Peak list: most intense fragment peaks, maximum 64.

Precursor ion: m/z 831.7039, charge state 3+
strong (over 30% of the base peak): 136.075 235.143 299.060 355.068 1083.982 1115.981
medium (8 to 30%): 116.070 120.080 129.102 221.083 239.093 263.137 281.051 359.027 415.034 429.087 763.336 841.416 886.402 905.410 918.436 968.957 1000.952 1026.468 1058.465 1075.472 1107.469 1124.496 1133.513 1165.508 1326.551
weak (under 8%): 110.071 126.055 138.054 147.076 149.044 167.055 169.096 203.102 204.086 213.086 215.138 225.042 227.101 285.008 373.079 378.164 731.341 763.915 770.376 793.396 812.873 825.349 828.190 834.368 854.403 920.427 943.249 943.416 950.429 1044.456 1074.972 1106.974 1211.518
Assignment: YVDDTQFVRFDSDAASQRM[Oxidation]EP
Chance of being right: 0.99
Not ruled out: none in contention
Molecular formula: C106H157N29O39S
Mass error: -0.6 ppm
Matched intensity: 57%
Species: Homo sapiens
Fragment assignments:
116.07 y1
763.34 y6
834.37 y7
905.41 y8
1107.47 y10
812.87 y14++
886.40 y15++
950.43 y16++
1000.95 y17++
1058.47 y18++
1115.98 y19++
1165.51 y20++
263.14 b2
378.16 b3
227.10 y2-H2O
770.38 y7-CH4SO
841.42 y8-CH4SO
854.40 y15-CH4SO++
918.44 y16-CH4SO++
968.96 y17-CH4SO++
1026.47 y18-CH4SO++
1083.98 y19-CH4SO++
1106.97 y19-H2O++
1133.51 y20-CH4SO++
235.14 a2
120.08 F immonium
136.08 Y immonium

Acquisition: The biological source of the sample is Homo sapiens. Conditions of this sample: material: tumor tissue; clinical group: clear cell renal cell carcinoma; extract: HLA class II peptides (Tü39 and L243 immunoprecipitation). No enzymatic digestion preceded the measurement of these peptides. Fragmentation by HCD; spectra measured on LTQ Orbitrap.